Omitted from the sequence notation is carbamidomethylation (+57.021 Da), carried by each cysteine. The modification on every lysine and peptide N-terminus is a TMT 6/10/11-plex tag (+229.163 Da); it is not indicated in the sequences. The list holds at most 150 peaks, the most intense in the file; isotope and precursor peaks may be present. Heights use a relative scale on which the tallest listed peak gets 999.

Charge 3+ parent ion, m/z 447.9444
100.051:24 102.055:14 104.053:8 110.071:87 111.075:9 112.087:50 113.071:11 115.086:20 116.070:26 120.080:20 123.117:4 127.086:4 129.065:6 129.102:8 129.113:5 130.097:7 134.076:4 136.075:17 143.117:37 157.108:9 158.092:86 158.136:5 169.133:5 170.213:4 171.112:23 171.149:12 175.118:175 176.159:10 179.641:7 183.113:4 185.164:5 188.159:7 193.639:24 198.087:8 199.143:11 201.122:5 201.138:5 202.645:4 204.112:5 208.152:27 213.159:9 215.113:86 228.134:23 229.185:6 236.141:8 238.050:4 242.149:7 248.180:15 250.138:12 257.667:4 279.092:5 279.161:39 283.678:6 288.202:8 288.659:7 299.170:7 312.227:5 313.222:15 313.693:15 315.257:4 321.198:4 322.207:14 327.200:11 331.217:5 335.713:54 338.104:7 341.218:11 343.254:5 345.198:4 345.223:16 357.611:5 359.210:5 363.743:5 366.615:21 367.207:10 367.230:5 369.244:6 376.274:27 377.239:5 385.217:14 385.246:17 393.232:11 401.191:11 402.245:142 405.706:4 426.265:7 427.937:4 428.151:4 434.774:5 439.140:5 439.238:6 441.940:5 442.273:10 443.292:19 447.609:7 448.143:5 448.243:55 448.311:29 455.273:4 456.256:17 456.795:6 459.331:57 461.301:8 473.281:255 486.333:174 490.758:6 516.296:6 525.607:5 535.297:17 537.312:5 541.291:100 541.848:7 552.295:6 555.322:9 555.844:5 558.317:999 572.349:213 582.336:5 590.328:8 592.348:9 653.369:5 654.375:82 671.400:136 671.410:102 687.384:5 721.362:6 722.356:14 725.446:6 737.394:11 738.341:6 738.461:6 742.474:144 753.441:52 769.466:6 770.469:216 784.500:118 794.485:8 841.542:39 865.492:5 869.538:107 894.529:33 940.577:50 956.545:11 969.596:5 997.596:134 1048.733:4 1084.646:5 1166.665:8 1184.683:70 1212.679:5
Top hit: RGDIVVAGIGR, probability 99%
PTMs: only the fixed ones
Elemental formula: C55[13C]4H105N18[15N]O16
Matched intensity: 72%
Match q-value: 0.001
Protein: C-1-tetrahydrofolate synthase, cytoplasmic (NEMVEDRAFT_v1g158170, A7RG51)
Protein positions: 209-219
Taxon: Nematostella vectensis
Order not fixed by the main ion series: none
Annotation: 175.118 (y1) | 345.223 (y3) | 402.245 (y4) | 473.281 (y5) | 572.349 (y6) | 784.500 (y8) | 956.545 (y10) | 193.639 (b1++) | 443.292 (b2) | 558.317 (b3) | 671.400 (b4) | 770.469 (b5) | 869.538 (b6) | 940.577 (b7) | 997.596 (b8) | 555.844 (b9++) | 157.108 (y1-H2O) | 158.092 (y1-NH3) | 215.113 (y2-NH3) | 385.217 (y4-NH3) | 456.256 (y5-NH3) | 555.322 (y6-NH3) | 426.265 (b2-NH3) | 541.291 (b3-NH3) | 654.375 (b4-NH3) | 327.200 (b4-H2O++) | 753.441 (b5-NH3) | 742.474 (a5) | 841.542 (a6) | 969.596 (a8) | 441.940 (prec-H2O+++) | 671.410 (prec++) | 129.065 (AG internal) | 143.117 (VA-CO internal) | 171.112 (VA internal) | 171.149 (VV-CO internal) | 185.164 (IV-CO internal) | 199.143 (VV internal) | 213.159 (IV internal) | 228.134 (VAG internal) | 242.149 (AGI internal) | 299.170 (AGIG internal) | 312.227 (IVV internal) | 341.218 (VAGI internal) | 112.087 (imm R-NH3) | 129.113 (imm R)

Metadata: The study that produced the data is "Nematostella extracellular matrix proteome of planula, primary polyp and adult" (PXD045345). Species sampled: Nematostella vectensis. Recorded for this sample: material: decellularized mesoglea (extracellular matrix). Protease: trypsin. Spectra from Q Exactive.